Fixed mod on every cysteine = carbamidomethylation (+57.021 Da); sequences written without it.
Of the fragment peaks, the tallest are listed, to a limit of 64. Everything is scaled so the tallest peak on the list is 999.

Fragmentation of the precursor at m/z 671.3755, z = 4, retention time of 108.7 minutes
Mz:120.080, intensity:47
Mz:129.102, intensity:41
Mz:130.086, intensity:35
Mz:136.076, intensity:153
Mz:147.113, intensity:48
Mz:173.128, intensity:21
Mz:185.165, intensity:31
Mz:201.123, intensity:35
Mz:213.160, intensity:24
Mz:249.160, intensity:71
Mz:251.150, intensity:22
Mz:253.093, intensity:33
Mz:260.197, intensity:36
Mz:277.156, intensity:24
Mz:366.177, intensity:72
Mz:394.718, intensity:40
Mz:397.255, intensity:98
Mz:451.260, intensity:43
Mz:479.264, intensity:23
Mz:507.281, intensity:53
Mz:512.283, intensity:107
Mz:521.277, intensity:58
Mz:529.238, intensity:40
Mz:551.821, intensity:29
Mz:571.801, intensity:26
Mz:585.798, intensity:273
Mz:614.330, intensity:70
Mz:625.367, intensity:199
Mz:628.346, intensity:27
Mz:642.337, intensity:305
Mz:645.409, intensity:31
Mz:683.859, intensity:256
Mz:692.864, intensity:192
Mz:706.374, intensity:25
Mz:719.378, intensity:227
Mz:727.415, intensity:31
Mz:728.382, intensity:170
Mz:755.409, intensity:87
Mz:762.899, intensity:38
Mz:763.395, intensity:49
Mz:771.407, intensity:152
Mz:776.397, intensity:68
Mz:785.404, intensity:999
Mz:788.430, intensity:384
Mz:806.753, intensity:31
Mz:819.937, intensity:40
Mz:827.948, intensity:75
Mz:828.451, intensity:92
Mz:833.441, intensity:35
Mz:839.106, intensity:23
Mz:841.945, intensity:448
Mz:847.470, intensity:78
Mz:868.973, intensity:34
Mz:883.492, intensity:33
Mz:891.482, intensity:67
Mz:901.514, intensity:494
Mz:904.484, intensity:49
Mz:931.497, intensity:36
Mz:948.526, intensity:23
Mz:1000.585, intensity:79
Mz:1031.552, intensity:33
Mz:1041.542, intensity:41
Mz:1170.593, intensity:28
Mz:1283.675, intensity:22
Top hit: VIRIYSDGHELTANLVLYLDHLK (0.90)
Modified residues: none
Formula: C123H196N32O35
Error: +7.0 ppm
Bonds covered: 18 of 22
Protein's organism: Trichoplusia ni
Ion assignments: y(1)-H2O (129.102), y(1)-NH3 (130.086), Imm-Y (136.076), y(1) (147.113), a(2) (185.165), b(2) (213.160), internal-IY-CO (249.160), internal-HL (251.150), internal-DH (253.093), y(2) (260.197), internal-IY (277.156), internal-LDH (366.177), y(6)^2 (394.718), y(3) (397.255), y(7)^2 (451.260), internal-LDHL (479.264), y(4) (512.283), b(9)^2 (521.277), internal-YLDH (529.238), b(10)^2 (585.798), y(5) (625.367), b(11)^2 (642.337), b(5) (645.409), b(12)-H2O^2 (683.859), b(12)^2 (692.864), b(13)-H2O^2 (719.378), b(13)^2 (728.382), y(6)-NH3 (771.407), b(14)-H2O^2 (776.397), b(14)^2 (785.404), y(6) (788.430), b(15)^2 (841.945), b(7) (847.470), b(16)^2 (891.482), y(7) (901.514), b(8) (904.484), y(8) (1000.585), b(9) (1041.542), b(10) (1170.593), b(11) (1283.675)

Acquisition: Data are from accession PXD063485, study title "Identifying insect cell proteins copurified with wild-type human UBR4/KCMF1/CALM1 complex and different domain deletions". Sample origin: Trichoplusia ni. Sample details: strain: High Five cells; material: purified recombinant human UBR4/KCMF1/CALM1 complex with copurified insect proteins; extract: HisTrap affinity and size-exclusion purification. The enzyme used for digestion was trypsin. The measurements used Orbitrap Exploris 480 as the mass spectrometer and HCD for fragmentation.